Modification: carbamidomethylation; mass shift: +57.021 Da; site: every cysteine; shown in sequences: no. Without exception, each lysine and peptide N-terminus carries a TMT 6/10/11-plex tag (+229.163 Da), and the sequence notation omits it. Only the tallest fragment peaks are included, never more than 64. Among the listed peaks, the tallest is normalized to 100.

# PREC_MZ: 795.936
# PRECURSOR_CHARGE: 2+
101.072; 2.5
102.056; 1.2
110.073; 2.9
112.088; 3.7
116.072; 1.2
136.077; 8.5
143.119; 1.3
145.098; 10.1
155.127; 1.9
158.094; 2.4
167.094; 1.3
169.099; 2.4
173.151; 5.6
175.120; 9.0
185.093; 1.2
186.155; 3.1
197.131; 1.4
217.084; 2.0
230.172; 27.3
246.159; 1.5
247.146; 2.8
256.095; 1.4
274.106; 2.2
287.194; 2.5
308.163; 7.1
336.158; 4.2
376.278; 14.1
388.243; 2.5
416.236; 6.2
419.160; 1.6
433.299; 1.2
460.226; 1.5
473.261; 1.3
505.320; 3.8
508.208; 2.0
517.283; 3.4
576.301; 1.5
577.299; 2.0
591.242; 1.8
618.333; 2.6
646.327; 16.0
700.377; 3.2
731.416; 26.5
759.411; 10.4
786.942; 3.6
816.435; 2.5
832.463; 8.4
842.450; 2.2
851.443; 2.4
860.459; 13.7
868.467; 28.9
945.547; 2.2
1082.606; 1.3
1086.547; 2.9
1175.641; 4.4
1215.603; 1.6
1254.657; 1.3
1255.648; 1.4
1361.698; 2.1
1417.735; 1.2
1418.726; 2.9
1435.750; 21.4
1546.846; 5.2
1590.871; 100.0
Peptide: GETQ(deam)LTPEEK
Match confidence: high
Calculated mass: 1589.8554 Da
Explained intensity: 60%
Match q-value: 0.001
Protein's organism: Cupriavidus necator
Measured neutral mass: 1589.857 Da
Fragment matches: imm. E (102.06); cleaved tag (230.17); b1 (287.19); y1 (376.28); a2 (388.24); b2 (416.24); y2 (505.32); b3 (517.28); a4 (618.33); b4 (646.33); y4 (731.42); b5 (759.41); y5 (832.46); b6-H2O (842.45); b6 (860.46); y6 (945.55); b8 (1086.55); y8 (1175.64); b9 (1215.60); precursor (1590.87)

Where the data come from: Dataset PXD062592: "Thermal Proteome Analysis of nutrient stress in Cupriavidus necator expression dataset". Source organism: Cupriavidus necator H16. Sample details: strain: H16; material: cells. Proteins were cut into peptides with trypsin. Instrument | Q Exactive. Charge deconvolution was applied to those fragments whose charge was readable.